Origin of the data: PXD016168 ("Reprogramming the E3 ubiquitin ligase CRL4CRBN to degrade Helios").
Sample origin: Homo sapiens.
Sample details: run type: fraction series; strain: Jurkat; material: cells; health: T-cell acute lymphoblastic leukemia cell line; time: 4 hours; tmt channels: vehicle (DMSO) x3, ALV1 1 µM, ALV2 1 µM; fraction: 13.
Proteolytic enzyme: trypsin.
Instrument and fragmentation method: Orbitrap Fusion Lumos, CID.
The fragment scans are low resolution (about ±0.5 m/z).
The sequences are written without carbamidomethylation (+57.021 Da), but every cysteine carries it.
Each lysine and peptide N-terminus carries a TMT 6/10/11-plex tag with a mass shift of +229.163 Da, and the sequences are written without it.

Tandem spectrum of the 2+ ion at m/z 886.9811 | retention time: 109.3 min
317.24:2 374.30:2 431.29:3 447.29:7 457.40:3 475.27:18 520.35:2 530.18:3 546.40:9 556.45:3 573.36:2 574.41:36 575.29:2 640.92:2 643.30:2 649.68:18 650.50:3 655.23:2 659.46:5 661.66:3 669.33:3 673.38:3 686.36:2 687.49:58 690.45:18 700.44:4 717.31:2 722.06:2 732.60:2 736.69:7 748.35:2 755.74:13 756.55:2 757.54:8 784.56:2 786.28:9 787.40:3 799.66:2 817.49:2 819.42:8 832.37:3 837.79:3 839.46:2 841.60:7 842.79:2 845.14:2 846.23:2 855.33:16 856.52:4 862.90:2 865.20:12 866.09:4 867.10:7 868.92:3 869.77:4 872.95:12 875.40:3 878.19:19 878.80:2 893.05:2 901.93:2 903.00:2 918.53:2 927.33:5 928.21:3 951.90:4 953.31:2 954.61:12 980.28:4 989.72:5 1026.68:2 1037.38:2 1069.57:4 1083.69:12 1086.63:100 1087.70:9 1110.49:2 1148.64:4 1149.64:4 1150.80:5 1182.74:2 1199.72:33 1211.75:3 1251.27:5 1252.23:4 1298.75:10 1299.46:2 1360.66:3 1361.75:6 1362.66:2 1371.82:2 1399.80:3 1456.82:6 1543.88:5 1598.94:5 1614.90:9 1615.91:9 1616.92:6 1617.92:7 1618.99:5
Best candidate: SGTVLPAVEQCLNR (0.99)
Mods: only the fixed ones
Molecular formula: C72[13C]4H130N21[15N]O24S
Explained intensity: 56%
Bonds covered: 12 of 13
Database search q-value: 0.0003
Measured neutral mass: 1771.948 Da
Explained peaks: 1086.63 is y9+; 687.49 is b5+; 574.41 is b4+; 1199.72 is y10+; 878.19 is precursor-H2O++; 475.27 is b3+; 690.45 is y5+; 1083.69 is b9+; 954.61 is b8+; 1298.75 is y11+; 1087.70 is y9+ 13C; 546.40 is a4+; 819.42 is y6+; 447.29 is a3+; 659.46 is a5+; 1598.94 is b13+; 1069.57 is y9-NH3+; 700.44 is y12++; 556.45 is b4-H2O+; 457.40 is b3-H2O+; 1211.75 is b10+; 1399.80 is y12+; 673.38 is y5-NH3+; 918.53 is y7+; 317.24 is b1+; 1371.82 is b11+; 374.30 is b2+; 1182.74 is y10-NH3+; 784.56 is b6+; 575.29 is b4+ 13C